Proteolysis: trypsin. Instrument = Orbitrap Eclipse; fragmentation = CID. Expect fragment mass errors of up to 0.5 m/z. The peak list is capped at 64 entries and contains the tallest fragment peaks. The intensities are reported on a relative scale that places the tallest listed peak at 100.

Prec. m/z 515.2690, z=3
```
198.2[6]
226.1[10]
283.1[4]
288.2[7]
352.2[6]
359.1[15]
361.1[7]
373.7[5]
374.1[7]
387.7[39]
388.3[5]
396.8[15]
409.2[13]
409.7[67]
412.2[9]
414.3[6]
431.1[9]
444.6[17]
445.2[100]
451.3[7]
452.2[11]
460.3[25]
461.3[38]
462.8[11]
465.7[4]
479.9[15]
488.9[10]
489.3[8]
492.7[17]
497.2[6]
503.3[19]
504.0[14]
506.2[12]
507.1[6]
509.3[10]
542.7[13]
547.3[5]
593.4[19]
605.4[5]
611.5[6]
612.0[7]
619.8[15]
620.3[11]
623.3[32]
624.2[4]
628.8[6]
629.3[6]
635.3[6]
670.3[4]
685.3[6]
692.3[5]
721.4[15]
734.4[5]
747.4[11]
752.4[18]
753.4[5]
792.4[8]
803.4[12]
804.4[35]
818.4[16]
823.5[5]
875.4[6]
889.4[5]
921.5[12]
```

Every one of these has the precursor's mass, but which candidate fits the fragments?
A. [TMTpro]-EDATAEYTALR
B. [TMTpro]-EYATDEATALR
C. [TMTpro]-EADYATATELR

A; [TMTpro]-EDATAEYTALR. b and y ion matches: 12 for A, 4 for B and 3 for C.

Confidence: confident, 99%
Fragment assignments: 288.2: y2; 359.1: y3; 460.3: y4; 623.3: y5; 752.4: y6; 823.5: y7; 412.2: y7^2+; 462.8: y8^2+; 620.3: b3; 721.4: b4; 792.4: b5; 396.8: b5^2+; 921.5: b6; 461.3: b6^2+; 542.7: b7^2+; 593.4: b8^2+; 628.8: b9^2+; 685.3: b10^2+; 605.4: y5-18; 734.4: y6-18; 489.3: y9-18^2+; 387.7: b5-18^2+; 452.2: b6-18^2+; 619.8: b9-18^2+; 509.3: prec-18^3+; 624.2: y5 isotope; 753.4: y6 isotope